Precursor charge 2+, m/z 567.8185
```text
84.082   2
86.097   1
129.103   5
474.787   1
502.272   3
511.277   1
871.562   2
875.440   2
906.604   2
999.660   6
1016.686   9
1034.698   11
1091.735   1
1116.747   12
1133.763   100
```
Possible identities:
* GEKQRFEKL (confidence 90%)
Modifications: none | Mass error: +2.8 ppm | Bonds covered: 3 of 8 | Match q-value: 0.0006 | Protein's organism: Homo sapiens | Precursor neutral mass: 1133.622 Da | Stretches of unproven order: G1-E2, K3-E7
Matched peaks: {"imm. K-NH3": 84.082, "imm. L/I": 86.097, "y7^2+": 474.787, "b8^2+": 502.272, "b7": 875.440}

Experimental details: The sample was sourced from Homo sapiens. Sample details: extract: MHC class I immunoprecipitated peptides. Enzyme field: none; sample not digested. The instrument used was orbitrap.